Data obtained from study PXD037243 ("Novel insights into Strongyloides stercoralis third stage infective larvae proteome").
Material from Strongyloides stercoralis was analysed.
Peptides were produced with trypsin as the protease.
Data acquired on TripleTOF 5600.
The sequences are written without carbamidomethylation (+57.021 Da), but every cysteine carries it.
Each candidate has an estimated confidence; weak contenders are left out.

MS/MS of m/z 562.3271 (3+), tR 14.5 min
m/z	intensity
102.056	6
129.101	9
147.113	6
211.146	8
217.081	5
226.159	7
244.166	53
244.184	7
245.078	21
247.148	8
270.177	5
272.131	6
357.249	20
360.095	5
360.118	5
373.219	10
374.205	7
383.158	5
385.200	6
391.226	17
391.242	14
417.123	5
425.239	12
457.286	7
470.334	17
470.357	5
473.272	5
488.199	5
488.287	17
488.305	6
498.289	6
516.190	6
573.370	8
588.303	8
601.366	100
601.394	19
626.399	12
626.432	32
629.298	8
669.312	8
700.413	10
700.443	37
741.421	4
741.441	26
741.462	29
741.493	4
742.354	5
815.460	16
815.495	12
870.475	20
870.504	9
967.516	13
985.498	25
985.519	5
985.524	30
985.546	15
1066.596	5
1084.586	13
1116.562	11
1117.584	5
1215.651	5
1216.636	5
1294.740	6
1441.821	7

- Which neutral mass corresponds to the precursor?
  Using (m/z − 1.00728) × 3, the mass is 1683.959 Da.

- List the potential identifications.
  KVYPIVDEDGVLLPK
Confidence: 0.99

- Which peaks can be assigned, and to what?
  Imm-E = 102.056, y1-H2O+ = 129.101, y1+ = 147.113, b2-NH3+ = 211.146, int DE-CO = 217.081, y2+ = 244.166, int DE = 245.078, y3+ = 357.249, b3-H2O+ = 373.219, b3-NH3+ = 374.205, int DEDG = 417.123, int PIVD = 425.239, y4+ = 470.334, b4+ = 488.287, b5+ = 601.366, y6+ = 626.432, int PIVDED = 669.312, b6+ = 700.443, y7+ = 741.441, b7+ = 815.460, y8+ = 870.504, y9-H2O+ = 967.516, y9+ = 985.519, y10-H2O+ = 1066.596, y10+ = 1084.586, b10+ = 1116.562, y12+ = 1294.740, b13+ = 1441.821

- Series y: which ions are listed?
  y1, y2, y3, y4, y6, y7, y8, y9, y10 and y12.

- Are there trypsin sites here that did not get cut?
  Count: 1. Location: after K1.

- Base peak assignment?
  The signal at m/z 601.366 corresponds to b5+, namely the first 5 residues (KVYPI), charge 1+.

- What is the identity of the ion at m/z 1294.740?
  The ion at m/z 1294.740 is y12+, corresponding to the last 12 residues (PIVDEDGVLLPK), charge 1+.